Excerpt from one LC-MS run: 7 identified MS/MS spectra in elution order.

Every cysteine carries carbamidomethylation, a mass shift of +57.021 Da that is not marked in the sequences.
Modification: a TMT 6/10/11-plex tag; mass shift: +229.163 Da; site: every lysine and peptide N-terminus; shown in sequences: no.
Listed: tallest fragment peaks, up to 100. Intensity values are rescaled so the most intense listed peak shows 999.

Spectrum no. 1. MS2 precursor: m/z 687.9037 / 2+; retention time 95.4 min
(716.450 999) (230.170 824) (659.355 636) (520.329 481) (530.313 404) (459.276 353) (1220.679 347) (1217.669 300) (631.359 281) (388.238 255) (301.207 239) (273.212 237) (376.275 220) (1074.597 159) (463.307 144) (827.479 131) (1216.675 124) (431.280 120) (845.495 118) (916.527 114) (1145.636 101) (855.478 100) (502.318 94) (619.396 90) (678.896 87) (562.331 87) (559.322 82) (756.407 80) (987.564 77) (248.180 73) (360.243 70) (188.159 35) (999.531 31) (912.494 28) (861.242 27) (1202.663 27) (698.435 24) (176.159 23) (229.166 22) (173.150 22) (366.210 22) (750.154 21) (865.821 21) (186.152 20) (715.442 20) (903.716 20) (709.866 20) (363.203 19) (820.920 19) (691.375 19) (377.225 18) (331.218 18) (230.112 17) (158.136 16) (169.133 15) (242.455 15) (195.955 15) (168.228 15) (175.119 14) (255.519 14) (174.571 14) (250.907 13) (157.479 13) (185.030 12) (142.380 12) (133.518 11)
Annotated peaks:
m/z 376.275: y1 +K
m/z 463.307: y2 +S
m/z 520.329: y3 +G
m/z 619.396: y4 +V
m/z 716.450: y5 +P
m/z 845.495: y6 +E
m/z 916.527: y7 +A
m/z 987.564: y8 +A
m/z 1074.597: y9 +S
m/z 301.207: b1 +A
m/z 388.238: b2 +S
m/z 459.276: b3 +A
m/z 530.313: b4 +A
m/z 659.355: b5 +E
m/z 756.407: b6 +P
m/z 855.478: b7 +V
m/z 912.494: b8 +G
m/z 999.531: b9 +S
m/z 502.318: y3-H2O
m/z 698.435: y5-H2O
m/z 827.479: y6-H2O
m/z 273.212: a1
m/z 360.243: a2
m/z 431.280: a3
m/z 631.359: a5
m/z 678.896: parent-H2O++
m/z 230.112: internal-SAA
m/z 230.170: whole tag
Candidates: {"ASAAEPVGSK": 0.99}

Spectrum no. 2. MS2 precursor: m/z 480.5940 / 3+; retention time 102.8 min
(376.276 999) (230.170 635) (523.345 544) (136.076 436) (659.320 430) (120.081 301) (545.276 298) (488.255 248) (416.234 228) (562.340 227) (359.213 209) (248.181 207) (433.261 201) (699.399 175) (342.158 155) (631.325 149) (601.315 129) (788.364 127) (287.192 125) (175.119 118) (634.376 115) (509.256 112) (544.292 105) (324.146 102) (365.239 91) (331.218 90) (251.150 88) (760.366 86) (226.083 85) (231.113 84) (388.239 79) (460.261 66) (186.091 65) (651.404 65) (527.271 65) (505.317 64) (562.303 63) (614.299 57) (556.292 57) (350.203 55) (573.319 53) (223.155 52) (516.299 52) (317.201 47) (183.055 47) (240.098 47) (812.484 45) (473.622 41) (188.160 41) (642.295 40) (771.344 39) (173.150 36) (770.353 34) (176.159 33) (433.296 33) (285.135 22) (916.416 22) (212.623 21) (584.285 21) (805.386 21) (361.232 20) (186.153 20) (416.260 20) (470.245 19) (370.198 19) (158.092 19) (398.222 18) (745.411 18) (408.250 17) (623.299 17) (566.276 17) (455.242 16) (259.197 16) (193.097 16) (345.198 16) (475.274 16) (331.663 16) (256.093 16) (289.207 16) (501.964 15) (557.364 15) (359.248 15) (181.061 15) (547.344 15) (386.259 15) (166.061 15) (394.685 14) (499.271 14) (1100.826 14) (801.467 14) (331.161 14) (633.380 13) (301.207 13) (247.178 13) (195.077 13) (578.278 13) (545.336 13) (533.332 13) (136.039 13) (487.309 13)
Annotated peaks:
m/z 376.276: y1 +K
m/z 523.345: y2 +F
m/z 651.404: y3 +Q
m/z 359.213: b1 +E
m/z 488.255: b2 +E
m/z 545.276: b3 +G
m/z 659.320: b4 +N
m/z 788.364: b5 +E
m/z 916.416: b6 +Q
m/z 359.248: y1-NH3
m/z 634.376: y3-NH3
m/z 470.245: b2-H2O
m/z 527.271: b3-H2O
m/z 642.295: b4-NH3
m/z 770.353: b5-H2O
m/z 331.218: a1
m/z 460.261: a2
m/z 631.325: a4
m/z 760.366: a5
m/z 120.081: Imm-F
m/z 230.170: whole tag
Candidates: {"EEGNEQFK isolated at M+1": 0.99}

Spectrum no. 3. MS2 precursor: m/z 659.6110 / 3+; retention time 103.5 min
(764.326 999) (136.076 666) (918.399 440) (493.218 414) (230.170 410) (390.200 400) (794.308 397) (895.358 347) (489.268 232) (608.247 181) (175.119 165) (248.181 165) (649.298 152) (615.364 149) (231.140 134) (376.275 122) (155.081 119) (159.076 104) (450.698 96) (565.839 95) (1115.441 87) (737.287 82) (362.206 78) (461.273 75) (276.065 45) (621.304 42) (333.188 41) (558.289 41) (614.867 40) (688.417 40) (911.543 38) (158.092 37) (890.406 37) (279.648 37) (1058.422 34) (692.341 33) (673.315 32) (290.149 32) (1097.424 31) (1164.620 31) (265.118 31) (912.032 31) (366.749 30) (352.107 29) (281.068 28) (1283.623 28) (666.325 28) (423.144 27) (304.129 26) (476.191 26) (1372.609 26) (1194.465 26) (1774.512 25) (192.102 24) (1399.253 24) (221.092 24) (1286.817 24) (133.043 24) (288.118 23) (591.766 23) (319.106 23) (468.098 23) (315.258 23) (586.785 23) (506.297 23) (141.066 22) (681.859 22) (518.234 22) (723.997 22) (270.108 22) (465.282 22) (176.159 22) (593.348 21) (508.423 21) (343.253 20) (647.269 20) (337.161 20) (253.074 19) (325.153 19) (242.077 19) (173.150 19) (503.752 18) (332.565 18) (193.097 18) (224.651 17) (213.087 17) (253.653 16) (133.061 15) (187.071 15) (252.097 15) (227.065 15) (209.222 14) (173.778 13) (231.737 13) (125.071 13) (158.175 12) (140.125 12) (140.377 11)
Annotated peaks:
m/z 175.119: y1 +R
m/z 333.188: y3 +GT
m/z 493.218: y4 +C
m/z 608.247: y5 +D
m/z 737.287: y6 +E
m/z 794.308: y7 +G
m/z 895.358: y8 +T
m/z 1058.422: y9 +Y
m/z 1115.441: y10 +G
m/z 390.200: b1 +C
m/z 489.268: b2 +V
m/z 649.298: b3 +C
m/z 764.326: b4 +D
m/z 918.399: b6 +PG
m/z 158.092: y1-NH3
m/z 476.191: y4-NH3
m/z 1097.424: y10-H2O
m/z 362.206: a1
m/z 461.273: a2
m/z 621.304: a3
m/z 890.406: a6
m/z 141.066: internal-TG-H2O
m/z 155.081: internal-PG
m/z 159.076: internal-TG
m/z 187.071: internal-GE
m/z 193.097: internal-GY-CO
m/z 213.087: internal-DP
m/z 221.092: internal-GY
m/z 265.118: internal-YT
m/z 270.108: internal-DPG
m/z 276.065: internal-CD
m/z 288.118: internal-TGE
m/z 319.106: internal-CGT
m/z 133.043: Imm-C(cam)
m/z 136.076: Imm-Y
m/z 230.170: whole tag
Candidates: {"CVCDPGYTGEDCGTR isolated at M+1": 0.99}

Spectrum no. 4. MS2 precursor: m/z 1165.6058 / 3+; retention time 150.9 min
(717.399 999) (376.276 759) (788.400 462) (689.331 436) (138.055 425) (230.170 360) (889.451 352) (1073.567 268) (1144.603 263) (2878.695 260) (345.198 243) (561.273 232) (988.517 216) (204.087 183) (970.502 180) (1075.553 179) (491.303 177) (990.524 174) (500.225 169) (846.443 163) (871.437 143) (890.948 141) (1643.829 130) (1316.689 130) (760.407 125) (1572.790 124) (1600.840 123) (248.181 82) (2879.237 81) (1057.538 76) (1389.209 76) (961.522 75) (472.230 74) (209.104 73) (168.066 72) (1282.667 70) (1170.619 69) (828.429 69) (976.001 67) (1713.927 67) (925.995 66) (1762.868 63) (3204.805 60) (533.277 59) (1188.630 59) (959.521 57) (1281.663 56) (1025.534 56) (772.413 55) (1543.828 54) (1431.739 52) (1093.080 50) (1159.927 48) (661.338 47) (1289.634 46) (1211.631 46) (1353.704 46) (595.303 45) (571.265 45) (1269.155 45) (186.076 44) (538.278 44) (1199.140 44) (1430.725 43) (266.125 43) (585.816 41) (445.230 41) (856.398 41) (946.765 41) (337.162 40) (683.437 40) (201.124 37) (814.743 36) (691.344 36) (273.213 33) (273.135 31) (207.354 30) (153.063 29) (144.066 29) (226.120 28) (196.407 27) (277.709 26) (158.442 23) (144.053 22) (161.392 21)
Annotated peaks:
m/z 376.276: y1 +K
m/z 491.303: y2 +D
m/z 717.399: y4 +PE
m/z 846.443: y5 +E
m/z 959.521: y6 +L
m/z 1073.567: y7 +N
m/z 1144.603: y8 +A
m/z 1281.663: y9 +H
m/z 1572.790: y12 +GAY
m/z 1643.829: y13 +A
m/z 890.948: y14++ +H
m/z 976.001: y16++ +GI
m/z 1353.704: y23++
m/z 345.198: b1 +D
m/z 561.273: b3 +SE
m/z 689.331: b4 +Q
m/z 788.400: b5 +V
m/z 889.451: b6 +T
m/z 988.517: b7 +V
m/z 1075.553: b8 +S
m/z 1188.630: b9 +L
m/z 1316.689: b10 +Q
m/z 1430.725: b11 +N
m/z 1543.828: b12 +L
m/z 1600.840: b13 +G
m/z 1713.927: b14 +I
m/z 925.995: b15++ +H
m/z 961.522: b16++ +A
m/z 1025.534: b18++ +GA
m/z 1389.209: b24++
m/z 828.429: y5-H2O
m/z 1762.868: y14-H2O
m/z 871.437: b6-H2O
m/z 970.502: b7-H2O
m/z 1057.538: b8-H2O
m/z 1170.619: b9-H2O
m/z 533.277: a3
m/z 661.338: a4
m/z 760.407: a5
m/z 201.124: internal-VT
m/z 209.104: internal-HA
m/z 266.125: internal-HAG
m/z 337.162: internal-HAGA
m/z 230.170: whole tag
m/z 1282.667: y9 13C
m/z 1431.739: b11 13C
Candidates: {"DSEQVTVSLQNLGIHAGAYHANLEPEDK isolated at M+1": 0.99}

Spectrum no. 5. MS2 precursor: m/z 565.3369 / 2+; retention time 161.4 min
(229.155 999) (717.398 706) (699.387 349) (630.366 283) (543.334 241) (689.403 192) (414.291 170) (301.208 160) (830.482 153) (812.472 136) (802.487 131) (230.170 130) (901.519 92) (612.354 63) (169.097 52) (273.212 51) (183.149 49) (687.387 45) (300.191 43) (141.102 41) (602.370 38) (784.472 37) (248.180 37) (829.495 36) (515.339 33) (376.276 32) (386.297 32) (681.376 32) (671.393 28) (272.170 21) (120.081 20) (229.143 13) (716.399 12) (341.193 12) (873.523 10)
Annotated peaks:
m/z 229.155: y2 +PI
m/z 300.191: y3 +A
m/z 301.208: b1 +A
m/z 414.291: b2 +L
m/z 543.334: b3 +E
m/z 630.366: b4 +S
m/z 717.398: b5 +S
m/z 830.482: b6 +I
m/z 901.519: b7 +A
m/z 612.354: b4-H2O
m/z 699.387: b5-H2O
m/z 812.472: b6-H2O
m/z 273.212: a1
m/z 386.297: a2
m/z 515.339: a3
m/z 602.370: a4
m/z 689.403: a5
m/z 802.487: a6
m/z 873.523: a7
m/z 141.102: internal-AP-CO
m/z 169.097: internal-AP
m/z 230.170: whole tag
Candidates: {"ALESSIAPI": 0.99}

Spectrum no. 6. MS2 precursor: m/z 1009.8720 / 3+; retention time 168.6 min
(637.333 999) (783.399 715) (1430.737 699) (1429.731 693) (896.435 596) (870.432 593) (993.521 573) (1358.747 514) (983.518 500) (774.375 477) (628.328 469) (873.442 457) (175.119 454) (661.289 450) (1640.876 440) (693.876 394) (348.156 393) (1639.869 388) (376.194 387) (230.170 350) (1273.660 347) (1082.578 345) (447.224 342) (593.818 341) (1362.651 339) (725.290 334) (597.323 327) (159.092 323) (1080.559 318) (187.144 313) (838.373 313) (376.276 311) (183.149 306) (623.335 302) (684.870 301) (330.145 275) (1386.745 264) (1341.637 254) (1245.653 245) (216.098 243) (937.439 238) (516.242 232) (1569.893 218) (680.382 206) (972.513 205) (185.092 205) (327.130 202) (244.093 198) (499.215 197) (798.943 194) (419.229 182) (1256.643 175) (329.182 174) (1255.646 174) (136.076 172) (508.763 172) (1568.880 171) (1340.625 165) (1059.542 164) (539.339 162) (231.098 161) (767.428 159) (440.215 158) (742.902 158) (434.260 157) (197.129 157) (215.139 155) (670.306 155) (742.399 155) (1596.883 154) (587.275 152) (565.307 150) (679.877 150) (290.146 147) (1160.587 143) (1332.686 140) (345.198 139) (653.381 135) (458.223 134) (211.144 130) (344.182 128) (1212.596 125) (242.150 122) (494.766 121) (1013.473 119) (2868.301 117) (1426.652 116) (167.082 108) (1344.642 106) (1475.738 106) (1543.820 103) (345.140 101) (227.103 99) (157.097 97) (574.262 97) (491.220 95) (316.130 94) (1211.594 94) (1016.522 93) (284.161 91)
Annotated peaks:
m/z 175.119: y1 +R
m/z 290.146: y2 +D
m/z 516.242: y4 +PE
m/z 587.275: y5 +A
m/z 783.399: y7 +PV
m/z 870.432: y8 +S
m/z 983.518: y9 +I
m/z 1082.578: y10 +V
m/z 1245.653: y11 +Y
m/z 1332.686: y12 +S
m/z 1429.731: y13 +P
m/z 1639.869: y15 +PL
m/z 345.198: b1 +D
m/z 1016.522: b7
m/z 508.763: b7++
m/z 565.307: b8++ +L
m/z 593.818: b9++ +G
m/z 1273.660: b10 +S
m/z 637.333: b10++
m/z 1386.745: b11 +I
m/z 693.876: b11++
m/z 742.399: b12++ +P
m/z 1596.883: b13 +L
m/z 798.943: b13++
m/z 972.513: b16++ +PSY
m/z 499.215: y4-NH3
m/z 1255.646: b10-H2O
m/z 1256.643: b10-NH3
m/z 628.328: b10-H2O++
m/z 684.870: b11-H2O++
m/z 1358.747: a11
m/z 1568.880: a13
m/z 284.161: internal-SPV
m/z 330.145: internal-PSY-H2O
m/z 348.156: internal-PSY
m/z 447.224: internal-PSYV
m/z 136.076: Imm-Y
m/z 230.170: whole tag
m/z 742.902: b12++ 13C
m/z 1430.737: y13 13C
m/z 1569.893: a13 13C
m/z 1640.876: y15 13C
Candidates: {"DSREEAVLGSIPLPSYVISPVAPEDR isolated at M+2": 0.99}

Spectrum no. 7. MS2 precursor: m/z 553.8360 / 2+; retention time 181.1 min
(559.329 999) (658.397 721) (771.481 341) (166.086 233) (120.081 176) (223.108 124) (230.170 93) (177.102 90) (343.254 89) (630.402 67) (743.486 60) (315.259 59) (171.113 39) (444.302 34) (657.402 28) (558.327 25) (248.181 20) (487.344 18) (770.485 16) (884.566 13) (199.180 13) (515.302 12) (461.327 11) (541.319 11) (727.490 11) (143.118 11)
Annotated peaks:
m/z 166.086: y1 +F
m/z 223.108: y2 +G
m/z 343.254: b1 +I
m/z 444.302: b2 +T
m/z 559.329: b3 +D
m/z 658.397: b4 +V
m/z 771.481: b5 +I
m/z 884.566: b6 +I
m/z 541.319: b3-H2O
m/z 315.259: a1
m/z 630.402: a4
m/z 743.486: a5
m/z 143.118: internal-IG-CO
m/z 171.113: internal-IG
m/z 120.081: Imm-F
m/z 230.170: whole tag
Candidates: {"ITDVIIGF": 0.99}

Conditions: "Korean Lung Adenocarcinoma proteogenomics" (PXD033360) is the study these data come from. The sample was obtained from Homo sapiens. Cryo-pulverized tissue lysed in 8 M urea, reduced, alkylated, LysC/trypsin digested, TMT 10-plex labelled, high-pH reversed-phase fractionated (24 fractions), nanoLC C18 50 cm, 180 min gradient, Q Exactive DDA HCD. Recorded for this sample: material: lung tissue; clinical group: never-smoker lung adenocarcinoma without EGFR or ALK alteration; extract: tryptic peptides, high-pH reversed-phase fraction, global proteome; fraction: 11. The proteins had been digested by trypsin. The measurements used Q Exactive as the mass spectrometer and HCD for fragmentation.